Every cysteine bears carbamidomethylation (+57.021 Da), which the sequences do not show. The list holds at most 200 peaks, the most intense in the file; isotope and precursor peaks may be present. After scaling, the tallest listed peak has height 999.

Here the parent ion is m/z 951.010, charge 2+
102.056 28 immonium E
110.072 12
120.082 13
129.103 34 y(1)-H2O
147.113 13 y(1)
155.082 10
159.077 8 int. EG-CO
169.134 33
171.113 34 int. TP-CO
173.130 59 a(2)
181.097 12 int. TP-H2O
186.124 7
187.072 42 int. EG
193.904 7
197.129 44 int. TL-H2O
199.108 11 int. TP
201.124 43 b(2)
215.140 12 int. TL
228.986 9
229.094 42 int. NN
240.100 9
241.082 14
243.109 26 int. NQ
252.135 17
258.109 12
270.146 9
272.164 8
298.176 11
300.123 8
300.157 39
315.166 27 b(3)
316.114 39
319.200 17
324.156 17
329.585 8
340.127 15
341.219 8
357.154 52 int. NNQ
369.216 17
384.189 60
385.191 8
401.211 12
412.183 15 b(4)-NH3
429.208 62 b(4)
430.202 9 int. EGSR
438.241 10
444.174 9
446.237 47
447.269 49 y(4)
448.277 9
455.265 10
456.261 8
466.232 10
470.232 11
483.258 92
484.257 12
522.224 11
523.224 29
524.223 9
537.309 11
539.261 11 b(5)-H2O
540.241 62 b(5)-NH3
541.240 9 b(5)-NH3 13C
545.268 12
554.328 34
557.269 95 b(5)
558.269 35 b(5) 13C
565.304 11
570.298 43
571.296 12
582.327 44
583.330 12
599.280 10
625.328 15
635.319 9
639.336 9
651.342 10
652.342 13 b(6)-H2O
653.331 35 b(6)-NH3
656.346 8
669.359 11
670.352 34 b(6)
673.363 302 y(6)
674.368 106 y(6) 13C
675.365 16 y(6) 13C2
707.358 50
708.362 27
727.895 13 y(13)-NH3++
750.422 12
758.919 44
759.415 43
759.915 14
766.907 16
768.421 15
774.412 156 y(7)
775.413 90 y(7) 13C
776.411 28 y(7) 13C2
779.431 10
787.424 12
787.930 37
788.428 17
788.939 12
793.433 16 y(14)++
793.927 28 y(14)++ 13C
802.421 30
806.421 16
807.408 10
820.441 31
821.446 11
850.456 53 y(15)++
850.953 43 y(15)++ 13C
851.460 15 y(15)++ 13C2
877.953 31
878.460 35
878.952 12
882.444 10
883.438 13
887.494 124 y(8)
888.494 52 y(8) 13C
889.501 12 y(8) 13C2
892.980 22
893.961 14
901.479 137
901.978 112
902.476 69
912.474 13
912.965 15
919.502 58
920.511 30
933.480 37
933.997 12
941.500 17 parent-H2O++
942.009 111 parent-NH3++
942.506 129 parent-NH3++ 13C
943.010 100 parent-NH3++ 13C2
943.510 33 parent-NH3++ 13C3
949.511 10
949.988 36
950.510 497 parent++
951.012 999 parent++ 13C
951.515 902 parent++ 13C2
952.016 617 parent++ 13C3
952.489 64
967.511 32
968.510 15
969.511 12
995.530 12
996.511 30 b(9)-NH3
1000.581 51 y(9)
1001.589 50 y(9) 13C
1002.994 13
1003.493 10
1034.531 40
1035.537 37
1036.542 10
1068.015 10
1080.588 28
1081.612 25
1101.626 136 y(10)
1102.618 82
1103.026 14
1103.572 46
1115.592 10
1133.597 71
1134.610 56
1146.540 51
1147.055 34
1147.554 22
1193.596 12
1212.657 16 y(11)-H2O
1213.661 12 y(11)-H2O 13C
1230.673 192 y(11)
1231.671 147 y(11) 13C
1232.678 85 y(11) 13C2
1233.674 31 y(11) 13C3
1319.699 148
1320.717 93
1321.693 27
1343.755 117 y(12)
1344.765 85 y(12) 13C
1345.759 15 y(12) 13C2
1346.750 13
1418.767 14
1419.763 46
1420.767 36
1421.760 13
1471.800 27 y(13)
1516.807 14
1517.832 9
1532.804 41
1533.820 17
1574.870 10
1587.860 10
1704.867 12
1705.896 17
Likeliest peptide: SLNNQIETLLTPEGSRK via the M+1 peak
Confidence in the match: 90%
Not ruled out: none in contention
Theoretical neutral mass: 1899.0062 Da; Share of listed intensity explained: 66%; Protein match: Collagen alpha-2(I) chain (COL1A2, P08123); Location: 1141-1157; Taxon: Homo sapiens; Measured neutral mass: 1900.005 Da (M+1 peak)

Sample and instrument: The sample derives from Homo sapiens. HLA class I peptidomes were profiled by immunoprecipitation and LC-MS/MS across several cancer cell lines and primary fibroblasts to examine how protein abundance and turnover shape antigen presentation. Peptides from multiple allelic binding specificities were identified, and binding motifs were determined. Sample details: material: cells; extract: HLA class I bound peptides (immunoprecipitation); fraction: SCX fraction 2. Precursors were fragmented using HCD.